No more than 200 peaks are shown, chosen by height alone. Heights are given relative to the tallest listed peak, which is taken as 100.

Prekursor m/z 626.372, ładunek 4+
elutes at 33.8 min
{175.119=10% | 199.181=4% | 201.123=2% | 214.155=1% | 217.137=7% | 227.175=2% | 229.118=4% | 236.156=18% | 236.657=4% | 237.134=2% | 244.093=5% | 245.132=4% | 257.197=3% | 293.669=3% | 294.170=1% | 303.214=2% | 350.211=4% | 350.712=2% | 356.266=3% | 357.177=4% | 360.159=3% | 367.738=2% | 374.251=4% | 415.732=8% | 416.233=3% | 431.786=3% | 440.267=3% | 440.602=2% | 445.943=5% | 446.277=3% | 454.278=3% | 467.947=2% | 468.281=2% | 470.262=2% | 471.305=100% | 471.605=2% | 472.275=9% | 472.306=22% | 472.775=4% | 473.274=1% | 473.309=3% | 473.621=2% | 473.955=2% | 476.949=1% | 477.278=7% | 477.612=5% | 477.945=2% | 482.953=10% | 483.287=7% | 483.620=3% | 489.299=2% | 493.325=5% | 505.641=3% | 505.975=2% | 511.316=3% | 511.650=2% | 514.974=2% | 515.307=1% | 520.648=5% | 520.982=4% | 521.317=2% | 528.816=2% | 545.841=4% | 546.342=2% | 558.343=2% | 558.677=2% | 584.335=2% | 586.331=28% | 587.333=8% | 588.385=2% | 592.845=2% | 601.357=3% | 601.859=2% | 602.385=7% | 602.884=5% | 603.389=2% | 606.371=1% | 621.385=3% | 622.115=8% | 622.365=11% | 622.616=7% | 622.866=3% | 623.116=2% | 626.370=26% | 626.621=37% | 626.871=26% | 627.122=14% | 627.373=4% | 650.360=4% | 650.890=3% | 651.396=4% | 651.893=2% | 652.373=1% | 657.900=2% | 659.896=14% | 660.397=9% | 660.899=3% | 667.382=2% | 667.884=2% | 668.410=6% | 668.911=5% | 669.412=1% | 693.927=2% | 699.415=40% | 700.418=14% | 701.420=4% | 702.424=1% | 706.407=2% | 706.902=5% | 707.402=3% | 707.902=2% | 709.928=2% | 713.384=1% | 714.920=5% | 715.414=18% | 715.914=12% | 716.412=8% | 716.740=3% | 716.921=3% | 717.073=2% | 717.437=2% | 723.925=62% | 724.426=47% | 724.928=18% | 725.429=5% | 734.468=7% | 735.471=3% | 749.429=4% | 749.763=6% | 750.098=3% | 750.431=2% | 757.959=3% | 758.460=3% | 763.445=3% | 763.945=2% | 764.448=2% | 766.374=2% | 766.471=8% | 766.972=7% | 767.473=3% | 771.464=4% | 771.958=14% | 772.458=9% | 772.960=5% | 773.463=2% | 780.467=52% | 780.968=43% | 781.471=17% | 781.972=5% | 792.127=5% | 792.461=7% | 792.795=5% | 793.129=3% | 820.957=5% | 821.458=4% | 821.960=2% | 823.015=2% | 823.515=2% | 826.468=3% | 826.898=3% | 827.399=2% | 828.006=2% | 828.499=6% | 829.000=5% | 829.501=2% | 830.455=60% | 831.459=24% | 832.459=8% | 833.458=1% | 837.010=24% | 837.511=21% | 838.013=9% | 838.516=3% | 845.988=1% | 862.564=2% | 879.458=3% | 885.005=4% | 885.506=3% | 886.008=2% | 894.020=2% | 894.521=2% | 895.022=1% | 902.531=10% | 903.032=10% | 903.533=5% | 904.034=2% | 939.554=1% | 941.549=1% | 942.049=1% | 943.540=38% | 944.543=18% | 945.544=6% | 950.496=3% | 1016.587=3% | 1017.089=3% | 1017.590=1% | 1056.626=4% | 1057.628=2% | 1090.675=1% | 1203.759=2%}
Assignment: KKVHQLKDLLDQILMLDPAKR
Confidence: almost certain
PTMs: none
Chemical formula: C112H196N32O30S
Theoretical neutral mass: 2501.4516 Da
Explained intensity: 90%
Backbone bonds with an ion: 20 of 20
Organism: Homo sapiens
Residues whose order the peaks leave open: none
Peak labels: 175.119 y1, 303.214 y2, 374.251 y3, 471.305 y4, 236.156 y4^2, 586.331 y5, 293.669 y5^2, 699.415 y6, 350.211 y6^2, 830.455 y7, 415.732 y7^2, 943.540 y8, 472.275 y8^2, 1056.626 y9, 528.816 y9^2, 592.845 y10^2, 650.360 y11^2, 706.902 y12^2, 471.605 y12^3, 763.445 y13^2, 820.957 y14^2, 885.005 y15^2, 941.549 y16^2, 749.429 y19^3, 792.127 y20^3, 257.197 b2, 356.266 b3, 493.325 b4, 621.385 b5, 734.468 b6, 367.738 b6^2, 862.564 b7, 431.786 b7^2, 489.299 b8^2, 1090.675 b9, 545.841 b9^2, 1203.759 b10, 602.385 b10^2, 659.896 b11^2, 440.267 b11^3, 723.925 b12^2, 482.953 b12^3, 780.467 b13^2, 520.648 b13^3, 837.010 b14^2, 558.343 b14^3, 902.531 b15^2, 1016.587 b17^2, 454.278 y4-NH3, 584.335 y10-NH3^2, 717.437 b6-NH3, 650.890 b11-H2O^2, 714.920 b12-H2O^2, 715.414 b12-NH3^2, 771.464 b13-H2O^2, 771.958 b13-NH3^2, 828.006 b14-H2O^2, 828.499 b14-NH3^2, 894.020 b15-NH3^2, 622.115 precursor-NH3^4, 626.370 precursor^4, 199.181 int. LL-CO, 201.123 int. DL-CO, 217.137 int. LM-CO, 227.175 int. LL, 229.118 int. DL, 237.134 int. VH, 244.093 int. DQ, 245.132 int. LM, 357.177 int. LDQ, 360.159 int. MLD, 470.262 int. LLDQ, 236.657 y4^2+i, 294.170 y5^2+i, 350.712 y6^2+i, 416.233 y7^2+i, 440.602 b11^3+i, 472.306 y4+i, 472.775 y8^2+i, 473.274 y8^2+2i, 473.309 y4+2i, 483.287 b12^3+i, 483.620 b12^3+2i, 520.982 b13^3+i, 521.317 b13^3+2i, 546.342 b9^2+i, 558.677 b14^3+i, 587.333 y5+i, 602.884 b10^2+i, 603.389 b10^2+2i, 622.365 precursor-NH3^4+i, 622.616 precursor-NH3^4+2i, 622.866 precursor-NH3^4+3i, 626.621 precursor^4+i, 626.871 precursor^4+2i, 627.122 precursor^4+3i, 651.396 b11-H2O^2+i, 651.893 b11-H2O^2+2i, 660.397 b11^2+i, 660.899 b11^2+2i, 700.418 y6+i, 701.420 y6+2i, 702.424 y6+3i, 707.402 y12^2+i, 707.902 y12^2+2i, 715.914 b12-NH3^2+i, 716.412 b12-NH3^2+2i, 716.921 b12-NH3^2+3i, 724.426 b12^2+i, 724.928 b12^2+2i, 725.429 b12^2+3i, 735.471 b6+i, 749.763 y19^3+i, 750.098 y19^3+2i, 750.431 y19^3+3i, 763.945 y13^2+i, 764.448 y13^2+2i, 772.458 b13-NH3^2+i, 772.960 b13-NH3^2+2i, 773.463 b13-NH3^2+3i, 780.968 b13^2+i, 781.471 b13^2+2i, 781.972 b13^2+3i, 792.461 y20^3+i, 792.795 y20^3+2i, 793.129 y20^3+3i, 821.458 y14^2+i, 821.960 y14^2+2i, 829.000 b14-NH3^2+i, 829.501 b14-NH3^2+2i, 831.459 y7+i, 832.459 y7+2i, 833.458 y7+3i, 837.511 b14^2+i, 838.013 b14^2+2i, 838.516 b14^2+3i, 885.506 y15^2+i, 886.008 y15^2+2i, 894.521 b15-NH3^2+i, 895.022 b15-NH3^2+2i, 903.032 b15^2+i, 903.533 b15^2+2i, 904.034 b15^2+3i, 942.049 y16^2+i, 944.543 y8+i, 945.544 y8+2i, 1017.089 b17^2+i, 1017.590 b17^2+2i, 1057.628 y9+i

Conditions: organism=Homo sapiens. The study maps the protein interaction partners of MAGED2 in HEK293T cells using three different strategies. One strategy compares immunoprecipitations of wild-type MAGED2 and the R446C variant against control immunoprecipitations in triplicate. Conditions of this sample: strain: HEK293T; material: cells; treatment: MAGED2 R446C bait; genotype: MAGED2 R446C. For digestion, trypsin was used. Fragmentation mode: HCD.